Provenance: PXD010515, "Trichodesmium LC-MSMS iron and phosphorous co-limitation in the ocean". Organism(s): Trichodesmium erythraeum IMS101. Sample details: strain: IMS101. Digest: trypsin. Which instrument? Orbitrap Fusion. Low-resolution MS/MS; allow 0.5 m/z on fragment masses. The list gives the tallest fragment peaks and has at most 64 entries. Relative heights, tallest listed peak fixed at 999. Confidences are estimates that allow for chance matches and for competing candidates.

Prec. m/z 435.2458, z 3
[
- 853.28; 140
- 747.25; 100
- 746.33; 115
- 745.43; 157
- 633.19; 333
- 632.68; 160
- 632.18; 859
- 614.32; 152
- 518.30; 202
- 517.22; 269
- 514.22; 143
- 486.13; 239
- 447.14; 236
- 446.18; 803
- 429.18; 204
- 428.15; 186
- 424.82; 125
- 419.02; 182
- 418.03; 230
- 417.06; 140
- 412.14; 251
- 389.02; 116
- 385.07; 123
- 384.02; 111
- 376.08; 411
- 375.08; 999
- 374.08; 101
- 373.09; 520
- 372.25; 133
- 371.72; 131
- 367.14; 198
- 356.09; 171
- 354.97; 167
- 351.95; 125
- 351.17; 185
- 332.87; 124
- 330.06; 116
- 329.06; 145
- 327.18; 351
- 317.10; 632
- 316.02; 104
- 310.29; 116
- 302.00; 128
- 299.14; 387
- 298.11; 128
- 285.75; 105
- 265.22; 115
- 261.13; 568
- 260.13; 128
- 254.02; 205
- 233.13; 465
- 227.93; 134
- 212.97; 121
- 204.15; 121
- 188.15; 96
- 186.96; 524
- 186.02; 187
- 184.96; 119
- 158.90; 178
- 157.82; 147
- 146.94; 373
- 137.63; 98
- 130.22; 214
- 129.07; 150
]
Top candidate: FLNALIDAEGIK [99%]
Share of listed intensity explained: 41%; Bond coverage: 8 of 11; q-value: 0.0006; Order not shown by the fragments: F1-L2, A4-L5, A8-E9
Marked peaks: 146.94 = y1, 233.13 = a2, 260.13 = y2, 261.13 = b2, 299.14 = y3-H2O, 317.10 = y3, 373.09 = y7(2+), 375.08 = b3, 428.15 = b4-H2O or y4-H2O, 446.18 = y4 or b4, 517.22 = y5, 632.18 = y6